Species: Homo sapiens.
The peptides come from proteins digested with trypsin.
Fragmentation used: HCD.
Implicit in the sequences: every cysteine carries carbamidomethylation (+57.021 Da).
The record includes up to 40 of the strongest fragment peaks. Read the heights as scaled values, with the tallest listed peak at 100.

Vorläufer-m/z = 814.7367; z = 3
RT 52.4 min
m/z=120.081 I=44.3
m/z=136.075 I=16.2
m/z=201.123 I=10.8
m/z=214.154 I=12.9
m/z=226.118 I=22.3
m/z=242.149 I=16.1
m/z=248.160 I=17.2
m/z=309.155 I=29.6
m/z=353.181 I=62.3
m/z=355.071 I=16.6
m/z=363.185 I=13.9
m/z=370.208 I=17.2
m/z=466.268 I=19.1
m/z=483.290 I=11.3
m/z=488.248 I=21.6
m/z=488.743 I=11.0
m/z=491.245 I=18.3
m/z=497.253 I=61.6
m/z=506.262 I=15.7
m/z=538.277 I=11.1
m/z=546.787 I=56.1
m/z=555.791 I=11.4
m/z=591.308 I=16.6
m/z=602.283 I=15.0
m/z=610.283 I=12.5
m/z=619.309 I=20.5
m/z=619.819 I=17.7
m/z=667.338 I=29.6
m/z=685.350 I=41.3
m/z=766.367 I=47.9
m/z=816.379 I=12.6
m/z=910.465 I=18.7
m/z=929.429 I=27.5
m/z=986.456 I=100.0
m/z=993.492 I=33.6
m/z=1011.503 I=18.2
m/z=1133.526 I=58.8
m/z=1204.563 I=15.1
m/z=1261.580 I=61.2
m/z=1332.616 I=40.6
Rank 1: QLQLSDPQTVAGAFGYFQQDTK - 99%
Modified residues: none | Elemental formula: C109H164N28O36 | Matched intensity: 73% | Source protein: Lysophospholipid acyltransferase LPCAT4 (LPCAT4, Q643R3) | Location: 363-384 | Precursor neutral mass: 2441.188 Da | Residues whose order the peaks leave open: Q1-L2, S5-D6, P7-Q8, T21-K22
Fragment matches:
| m/z | ion |
|---|---|
| 248.16 | y2+ |
| 363.19 | y3+ |
| 491.25 | y4+ |
| 619.31 | y5+ |
| 766.37 | y6+ |
| 929.43 | y7+ |
| 986.46 | y8+ |
| 1133.53 | y9+ |
| 1204.56 | y10+ |
| 1261.58 | y11+ |
| 1332.62 | y12+ |
| 242.15 | b2+ |
| 370.21 | b3+ |
| 483.29 | b4+ |
| 685.35 | b6+ |
| 910.47 | b8+ |
| 1011.50 | b9+ |
| 602.28 | y5-NH3+ |
| 353.18 | b3-NH3+ |
| 466.27 | b4-NH3+ |
| 667.34 | b6-H2O+ |
| 993.49 | b9-H2O+ |
| 214.15 | a2+ |
| 201.12 | LS internal |
| 226.12 | PQ internal |
| 120.08 | imm F |
| 136.08 | imm Y |